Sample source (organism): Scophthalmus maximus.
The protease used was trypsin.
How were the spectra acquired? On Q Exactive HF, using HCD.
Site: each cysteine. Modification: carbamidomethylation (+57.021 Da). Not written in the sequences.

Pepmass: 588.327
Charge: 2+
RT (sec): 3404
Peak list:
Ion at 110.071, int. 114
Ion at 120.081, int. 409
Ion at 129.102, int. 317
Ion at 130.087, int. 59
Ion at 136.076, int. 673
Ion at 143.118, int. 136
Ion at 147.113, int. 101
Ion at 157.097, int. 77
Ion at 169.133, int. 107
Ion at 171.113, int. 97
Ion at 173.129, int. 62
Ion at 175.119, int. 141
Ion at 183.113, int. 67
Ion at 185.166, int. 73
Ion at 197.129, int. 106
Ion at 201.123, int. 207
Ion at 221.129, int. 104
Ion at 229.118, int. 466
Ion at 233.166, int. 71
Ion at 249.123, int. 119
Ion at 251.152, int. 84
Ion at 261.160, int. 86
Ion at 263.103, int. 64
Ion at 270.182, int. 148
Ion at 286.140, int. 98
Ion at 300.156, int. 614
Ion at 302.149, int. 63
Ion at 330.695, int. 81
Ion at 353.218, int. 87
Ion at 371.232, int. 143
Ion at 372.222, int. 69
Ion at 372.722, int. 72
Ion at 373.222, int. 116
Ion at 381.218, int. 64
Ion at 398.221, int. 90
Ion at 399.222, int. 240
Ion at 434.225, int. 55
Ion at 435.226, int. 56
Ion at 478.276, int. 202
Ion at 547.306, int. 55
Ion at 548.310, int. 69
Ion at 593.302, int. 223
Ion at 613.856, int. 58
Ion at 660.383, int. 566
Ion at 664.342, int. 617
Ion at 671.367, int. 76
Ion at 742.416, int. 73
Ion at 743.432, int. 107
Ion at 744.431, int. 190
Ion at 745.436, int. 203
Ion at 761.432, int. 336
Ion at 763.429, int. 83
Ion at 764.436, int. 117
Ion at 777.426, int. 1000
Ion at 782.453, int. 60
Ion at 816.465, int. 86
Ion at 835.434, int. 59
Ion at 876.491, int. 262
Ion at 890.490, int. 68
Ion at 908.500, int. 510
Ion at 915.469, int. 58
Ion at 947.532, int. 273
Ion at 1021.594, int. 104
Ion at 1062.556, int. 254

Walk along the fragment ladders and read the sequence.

For precursor m/z 588.327 and charge 2+: neutral mass 1174.639 Da.

For the y series, read from the C-terminus and start from water plus a proton (19.018):
y1 175.119: +156.101 = R
y 478.276: +303.157 = perhaps F + R (order unknown)
y 593.302: +115.026 = D
y 664.342: +71.040 = A
y 777.426: +113.084 = L/I
y 876.491: +99.065 = V
y 947.532: +71.041 = A
y 1062.556: +115.024 = maybe D
From the last y ion to the whole peptide (MH+): 113.09 = L/I

b-ion series, N-terminus onward, starting at 1.007 (a proton):
b2 229.118: +228.111 = perhaps D + L/I, or E + V, or M + P (order unknown)
b3 300.156: +71.038 = A
b4 399.222: +99.066 = V

These singly charged ions give only part of the sequence: L<115.024>AVLAD<303.157>R. Leu and Ile weigh the same, so both are written L.

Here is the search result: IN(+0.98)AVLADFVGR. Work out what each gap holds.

- N(+0.98): calculated 115.027, observed 115.024
- FVG: calculated 303.158, observed 303.157
Its calculated mass is 1174.635 Da, and the precursor gives 1174.639.

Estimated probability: 99%
Fragment matches: [(120.081, "F immonium"), (129.102, "internal VG-CO"), (143.118, "internal AV-CO"), (157.097, "internal VG"), (171.113, "internal AV"), (175.119, "y_1"), (201.123, "a_2"), (229.118, "b_2"), (263.103, "internal DF"), (286.140, "internal N(+0.98)AV"), (300.156, "b_3"), (371.232, "a_4"), (399.222, "b_4"), (478.276, "y_4"), (593.302, "y_5"), (664.342, "y_6"), (777.426, "y_7"), (876.491, "y_8"), (947.532, "y_9"), (1062.556, "y_10")]